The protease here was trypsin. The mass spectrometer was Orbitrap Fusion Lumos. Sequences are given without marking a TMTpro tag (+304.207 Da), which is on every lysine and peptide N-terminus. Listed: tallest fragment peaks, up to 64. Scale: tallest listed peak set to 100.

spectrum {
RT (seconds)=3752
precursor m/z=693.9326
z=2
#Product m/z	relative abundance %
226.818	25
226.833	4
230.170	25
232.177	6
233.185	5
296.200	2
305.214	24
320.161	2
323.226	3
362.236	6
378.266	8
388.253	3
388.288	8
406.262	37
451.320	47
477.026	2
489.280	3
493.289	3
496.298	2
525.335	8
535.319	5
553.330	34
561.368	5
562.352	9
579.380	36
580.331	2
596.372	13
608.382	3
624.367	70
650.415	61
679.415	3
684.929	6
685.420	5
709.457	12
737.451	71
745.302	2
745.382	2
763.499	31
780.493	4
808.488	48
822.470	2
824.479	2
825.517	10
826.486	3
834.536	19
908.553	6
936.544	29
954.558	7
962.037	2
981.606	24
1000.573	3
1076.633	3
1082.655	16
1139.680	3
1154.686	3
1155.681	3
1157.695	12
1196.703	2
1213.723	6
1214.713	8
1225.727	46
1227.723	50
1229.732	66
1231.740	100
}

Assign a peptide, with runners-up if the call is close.
TFALAQK (prob. 0.99)

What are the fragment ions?
451.32 y_1+ +K; 579.38 y_2+ +Q; 650.42 y_3+ +A; 763.50 y_4+ +L; 834.54 y_5+ +A; 981.61 y_6+ +F; 406.26 b_1+ +T; 553.33 b_2+ +F; 624.37 b_3+ +A; 737.45 b_4+ +L; 808.49 b_5+ +A; 936.54 b_6+ +Q; 561.37 y_2-H2O+; 562.35 y_2-NH3+; 535.32 b_2-H2O+; 378.27 a_1+; 525.34 a_2+; 596.37 a_3+; 709.46 a_4+; 780.49 a_5+; 908.55 a_6+; 684.93 p-H2O++; 685.42 p-NH3++; 305.21 intact tag

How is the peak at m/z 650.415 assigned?
At m/z 650.415: y_3+, corresponding to the last 3 residues (AQK), charge 1+.